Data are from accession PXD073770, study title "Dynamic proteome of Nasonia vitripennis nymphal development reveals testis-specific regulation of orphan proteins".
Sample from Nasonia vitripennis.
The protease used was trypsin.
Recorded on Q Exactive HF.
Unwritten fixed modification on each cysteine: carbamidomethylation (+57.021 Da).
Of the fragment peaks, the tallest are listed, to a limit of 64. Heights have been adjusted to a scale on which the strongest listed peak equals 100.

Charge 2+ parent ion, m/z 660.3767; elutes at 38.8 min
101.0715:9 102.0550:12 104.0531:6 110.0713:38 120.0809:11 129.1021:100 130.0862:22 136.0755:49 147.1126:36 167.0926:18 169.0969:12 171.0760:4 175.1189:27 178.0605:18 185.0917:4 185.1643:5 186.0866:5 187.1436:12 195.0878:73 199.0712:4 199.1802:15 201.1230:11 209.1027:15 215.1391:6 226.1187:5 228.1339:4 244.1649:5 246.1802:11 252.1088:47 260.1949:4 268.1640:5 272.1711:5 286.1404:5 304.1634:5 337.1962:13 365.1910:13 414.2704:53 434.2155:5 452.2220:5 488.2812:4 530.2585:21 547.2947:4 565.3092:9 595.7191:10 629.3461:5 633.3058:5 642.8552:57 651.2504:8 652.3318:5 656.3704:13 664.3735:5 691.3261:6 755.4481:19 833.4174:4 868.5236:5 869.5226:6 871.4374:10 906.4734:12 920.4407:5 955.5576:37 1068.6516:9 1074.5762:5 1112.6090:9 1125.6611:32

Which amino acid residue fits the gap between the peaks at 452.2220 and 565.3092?
The residue matching the gap of 113.0872 is leucine or isoleucine (L/I), residue mass 113.0841.

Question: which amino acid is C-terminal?
That is lysine (K).

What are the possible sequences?
GHGISIVNGAPAVK - 99%

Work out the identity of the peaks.
mz,ion
110.0713,immonium H
129.1021,y1-H2O
130.0862,y1-NH3
147.1126,y1
167.0926,a2
169.0969,internal AP
195.0878,b2
201.1230,internal IS
226.1187,internal GAP
246.1802,y2
252.1088,b3
268.1640,internal PAV
337.1962,a4
365.1910,b4
414.2704,y4
434.2155,b5-H2O
452.2220,b5
547.2947,b6-H2O
565.3092,b6
656.3704,y7
664.3735,b7
755.4481,y8
868.5236,y9
869.5226,y9+i
906.4734,b10
955.5576,y10
1068.6516,y11
1074.5762,b12
1125.6611,y12